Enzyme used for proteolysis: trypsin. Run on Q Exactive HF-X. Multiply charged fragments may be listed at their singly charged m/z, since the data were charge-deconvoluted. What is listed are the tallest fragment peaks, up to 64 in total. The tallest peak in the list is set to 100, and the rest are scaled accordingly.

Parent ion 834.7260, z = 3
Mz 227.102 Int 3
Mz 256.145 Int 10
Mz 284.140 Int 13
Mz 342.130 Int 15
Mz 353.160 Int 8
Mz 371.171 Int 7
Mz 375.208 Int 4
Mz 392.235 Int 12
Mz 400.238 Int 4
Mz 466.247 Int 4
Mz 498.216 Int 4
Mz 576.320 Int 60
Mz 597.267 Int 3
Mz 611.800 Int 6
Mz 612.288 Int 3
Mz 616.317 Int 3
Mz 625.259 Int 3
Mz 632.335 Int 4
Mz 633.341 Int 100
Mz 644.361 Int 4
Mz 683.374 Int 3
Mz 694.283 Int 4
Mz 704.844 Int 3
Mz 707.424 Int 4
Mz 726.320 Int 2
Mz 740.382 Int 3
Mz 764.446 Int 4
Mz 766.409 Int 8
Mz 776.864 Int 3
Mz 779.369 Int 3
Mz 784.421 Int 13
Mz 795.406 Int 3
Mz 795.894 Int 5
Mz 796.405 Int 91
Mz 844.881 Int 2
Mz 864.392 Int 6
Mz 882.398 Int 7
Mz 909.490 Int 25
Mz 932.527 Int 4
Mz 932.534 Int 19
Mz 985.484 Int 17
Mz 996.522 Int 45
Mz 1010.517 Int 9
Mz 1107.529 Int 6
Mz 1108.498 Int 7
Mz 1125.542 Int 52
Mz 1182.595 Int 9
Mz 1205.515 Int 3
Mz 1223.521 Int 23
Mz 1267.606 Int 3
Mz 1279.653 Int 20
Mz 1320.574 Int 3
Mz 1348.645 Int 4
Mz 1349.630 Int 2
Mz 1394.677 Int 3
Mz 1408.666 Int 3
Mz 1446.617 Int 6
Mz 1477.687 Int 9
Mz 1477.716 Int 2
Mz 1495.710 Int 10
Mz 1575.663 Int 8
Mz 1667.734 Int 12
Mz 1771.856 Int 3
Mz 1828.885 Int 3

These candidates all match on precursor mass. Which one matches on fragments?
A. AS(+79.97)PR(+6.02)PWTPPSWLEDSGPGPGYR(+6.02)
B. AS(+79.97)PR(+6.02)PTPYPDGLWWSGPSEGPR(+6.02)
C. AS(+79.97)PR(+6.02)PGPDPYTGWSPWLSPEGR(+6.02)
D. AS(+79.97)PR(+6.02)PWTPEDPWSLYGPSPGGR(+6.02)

D, i.e. AS(+79.97)PR(+6.02)PWTPEDPWSLYGPSPGGR(+6.02). Matches (b and y ions) = 4 for A, 1 for B, 1 for C and 14 for D.

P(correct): 99%
Assignments:
227.102  int(PE)
256.145  int(PW-CO)
284.140  int(PW)
342.130  int(PED)
353.160  int(PWS-H2O)
371.171  int(PWS)
375.208  y4-NH3
392.235  y4
400.238  b4-H3PO4
498.216  b4
576.320  y6
611.800  b11-H3PO4++
616.317  y7-NH3
625.259  int(PEDPW)
633.341  y7
644.361  int(PR(+6.02)PWT)
683.374  b6-H3PO4
704.844  b12-H3PO4++
784.421  b7-H3PO4
796.405  y8
844.881  b14-H2O++
864.392  b7-H2O
882.398  b7
909.490  y9
996.522  y10
1010.517  b9-H3PO4
1108.498  b9
1125.542  b10-H3PO4
1182.595  y11
1205.515  b10-H2O
1223.521  b10
1279.653  y12
1320.574  b11
1394.677  y13
1408.666  b12-H3PO4
1495.710  b13-H3PO4
1575.663  b13-H2O
1771.856  b15-H3PO4
1828.885  b16-H3PO4